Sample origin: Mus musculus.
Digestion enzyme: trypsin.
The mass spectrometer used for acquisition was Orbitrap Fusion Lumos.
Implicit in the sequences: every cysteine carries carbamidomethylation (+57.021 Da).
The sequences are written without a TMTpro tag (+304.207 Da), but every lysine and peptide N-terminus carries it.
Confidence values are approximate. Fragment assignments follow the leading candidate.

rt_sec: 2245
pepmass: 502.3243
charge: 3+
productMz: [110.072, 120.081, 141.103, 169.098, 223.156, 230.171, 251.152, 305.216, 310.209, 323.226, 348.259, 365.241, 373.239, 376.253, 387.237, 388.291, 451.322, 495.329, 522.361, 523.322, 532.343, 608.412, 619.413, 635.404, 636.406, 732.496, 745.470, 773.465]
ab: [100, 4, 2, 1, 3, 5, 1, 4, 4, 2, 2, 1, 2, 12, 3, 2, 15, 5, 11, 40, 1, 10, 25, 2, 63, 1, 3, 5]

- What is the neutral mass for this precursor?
  It comes to 1503.951 Da, via (m/z − 1.00728) × 3.

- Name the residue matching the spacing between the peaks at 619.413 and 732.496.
  Taking the difference yields 113.083, in agreement with leucine or isoleucine (L/I), residue mass 113.084.

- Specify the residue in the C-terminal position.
  K = lysine.

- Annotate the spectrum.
  451.322 = y1 +K, 522.361 = y2 +A, 619.413 = y3 +P, 310.209 = y3++, 732.496 = y4 +I, 376.253 = b1 +A, 523.322 = b2 +F, 636.406 = b3 +L, 773.465 = b4 +H, 387.237 = b4++, 348.259 = a1, 495.329 = a2, 608.412 = a3, 745.470 = a4, 141.103 = int PA-CO, 169.098 = int PA, 223.156 = int LH-CO, 251.152 = int LH, 110.072 = imm H, 120.081 = imm F, 305.216 = cleaved tag

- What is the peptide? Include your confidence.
  AFLHIPAK (confidence 0.99)

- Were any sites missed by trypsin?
  None were missed.

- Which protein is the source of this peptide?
  Nidogen-1 (Nid1, P10493), residues 969 to 976.

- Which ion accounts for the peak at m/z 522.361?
  The peak at m/z 522.361 comes from y2, that is, the last 2 residues (AK), charge 1+.

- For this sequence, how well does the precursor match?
  m/z calculated: 502.3214. Resulting error: +5.8 ppm.